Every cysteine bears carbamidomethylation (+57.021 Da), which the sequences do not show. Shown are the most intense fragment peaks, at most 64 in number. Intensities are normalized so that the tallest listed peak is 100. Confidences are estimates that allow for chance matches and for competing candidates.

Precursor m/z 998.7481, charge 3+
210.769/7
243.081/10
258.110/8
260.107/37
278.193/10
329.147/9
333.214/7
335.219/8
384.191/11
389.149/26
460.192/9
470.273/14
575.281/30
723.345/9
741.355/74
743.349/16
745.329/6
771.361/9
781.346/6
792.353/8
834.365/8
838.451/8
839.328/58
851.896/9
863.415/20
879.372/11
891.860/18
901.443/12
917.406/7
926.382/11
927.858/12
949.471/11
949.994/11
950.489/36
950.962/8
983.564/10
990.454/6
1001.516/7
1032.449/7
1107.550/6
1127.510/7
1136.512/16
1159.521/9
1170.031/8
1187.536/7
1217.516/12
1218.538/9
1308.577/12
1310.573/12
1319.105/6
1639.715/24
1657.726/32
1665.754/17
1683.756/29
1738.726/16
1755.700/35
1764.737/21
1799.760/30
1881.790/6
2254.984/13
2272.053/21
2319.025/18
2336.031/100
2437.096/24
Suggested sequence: MQEATPSAQATNETQM(ox)CYAS(ph)LDHSVK
Conf.: strong
Alternatives: n/a
Modifications: oxidation on M16 and phosphorylation on S20
Theoretical neutral mass: 2993.2242 Da
Matched intensity: 28%
Protein match: T-cell receptor-associated transmembrane adapter 1 (TRAT1, Q6PIZ9)
Residues: 93-118
Organism: Homo sapiens
Observed mass: 2993.222 Da
Labelled peaks:
b2-NH3: 243.08
b2: 260.11
internal QEA: 329.15
y3: 333.21
internal PSAQ: 384.19
b3: 389.15
b4: 460.19
y4: 470.27
b7: 745.33
y8-H3PO4: 838.45
y9-H3PO4: 1001.52
y21^2+: 1217.52
y11-H3PO4: 1308.58
y24-H3PO4^2+: 1319.11
y16-H3PO4: 1881.79
y21-H3PO4: 2336.03
y22-H3PO4: 2437.10

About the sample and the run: This sample is of Homo sapiens origin. Proteolysis was carried out with trypsin. The instrument used was Q Exactive HF-X. Peaks come from MaxQuant's processed lists, in which most multiply charged fragments are given as 1+.